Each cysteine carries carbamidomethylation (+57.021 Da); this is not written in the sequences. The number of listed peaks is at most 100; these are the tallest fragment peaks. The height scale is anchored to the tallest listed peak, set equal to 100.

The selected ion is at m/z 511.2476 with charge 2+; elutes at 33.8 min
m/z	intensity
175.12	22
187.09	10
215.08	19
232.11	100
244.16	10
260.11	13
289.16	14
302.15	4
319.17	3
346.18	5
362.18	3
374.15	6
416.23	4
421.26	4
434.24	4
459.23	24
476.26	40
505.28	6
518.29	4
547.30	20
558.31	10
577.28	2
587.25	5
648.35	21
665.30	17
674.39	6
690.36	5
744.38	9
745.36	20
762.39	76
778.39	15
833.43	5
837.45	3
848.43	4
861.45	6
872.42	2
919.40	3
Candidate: CVNTAPGFR, probability 99%
Calculated monoisotopic mass: 1020.4811 Da
Error: -0.4 ppm
Matched intensity: 68%
Backbone bonds with an ion: 5 of 8
Observed mass: 1020.481 Da
Order not shown by the fragments: C1-V2, P6-F8
Peak identities:
ion	m/z
y1	175.12
a2	232.11
b2	260.11
internal PGF	302.15
y3-NH3	362.18
b3	374.15
y4-NH3	459.23
y4	476.26
y5	547.30
y6	648.35
y7-H2O	744.38
y7-NH3	745.36
y7	762.39
Probable second peptide in the scan: NMLCAASTR, 2+, precursor 512.24. Ions: y4 434.24, y5 505.28, y6 665.30, y7 778.39

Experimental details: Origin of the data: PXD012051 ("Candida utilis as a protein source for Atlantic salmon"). Taxon: Salmo salar. Plasma diluted to 40 µg protein, in-solution trypsin digestion, ZipTip C18 cleanup; nanoLC on 50 cm Acclaim PepMap C18 coupled to Q Exactive, DDA top-10 HCD, label-free MS1 quantification with MaxQuant. The sample: material: blood plasma. Cleaved with trypsin. Note that the instrument was Q Exactive.